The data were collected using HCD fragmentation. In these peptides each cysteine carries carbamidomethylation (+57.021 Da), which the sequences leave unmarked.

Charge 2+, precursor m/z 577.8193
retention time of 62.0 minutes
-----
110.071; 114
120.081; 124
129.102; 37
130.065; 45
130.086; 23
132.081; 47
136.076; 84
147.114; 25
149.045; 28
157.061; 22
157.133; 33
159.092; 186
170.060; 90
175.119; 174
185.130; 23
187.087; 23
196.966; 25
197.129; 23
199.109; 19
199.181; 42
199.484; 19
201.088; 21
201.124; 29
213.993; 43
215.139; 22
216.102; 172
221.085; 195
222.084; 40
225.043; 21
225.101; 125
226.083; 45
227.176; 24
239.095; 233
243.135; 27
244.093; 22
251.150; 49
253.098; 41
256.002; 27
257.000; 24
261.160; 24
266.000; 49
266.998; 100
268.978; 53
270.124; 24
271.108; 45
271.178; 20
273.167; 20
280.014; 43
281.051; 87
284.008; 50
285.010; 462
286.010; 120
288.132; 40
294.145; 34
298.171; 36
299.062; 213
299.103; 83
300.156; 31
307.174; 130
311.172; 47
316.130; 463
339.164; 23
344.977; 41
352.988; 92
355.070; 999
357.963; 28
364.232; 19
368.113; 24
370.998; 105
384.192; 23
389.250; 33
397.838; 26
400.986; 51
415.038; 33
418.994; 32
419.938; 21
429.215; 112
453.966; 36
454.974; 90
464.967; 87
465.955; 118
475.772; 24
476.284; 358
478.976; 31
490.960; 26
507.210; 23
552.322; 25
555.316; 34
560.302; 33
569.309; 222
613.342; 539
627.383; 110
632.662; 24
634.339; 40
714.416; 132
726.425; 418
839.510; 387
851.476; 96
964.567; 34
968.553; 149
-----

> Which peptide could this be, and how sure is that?
WEILHSTIR
Assignment confidence: secure

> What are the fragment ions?
H immonium at 110.071; W immonium at 159.092; y1 at 175.119; y2-NH3 at 271.178; a2 at 288.132; y5-H2O++ at 298.171; y5++ at 307.174; b2 at 316.130; int. ILH at 364.232; y3 at 389.250; b3 at 429.215; y8-H2O++ at 475.772; y4 at 476.284; precursor-NH3++ at 569.309; y5 at 613.342; y6 at 726.425; y7 at 839.510; y8 at 968.553

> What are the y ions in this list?
y1, y3, y4, y5, y6, y7 and y8.

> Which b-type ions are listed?
b2 and b3.

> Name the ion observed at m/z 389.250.
Ion: y3. m/z: 389.250. Corresponds to the last 3 residues (TIR), charge 1+.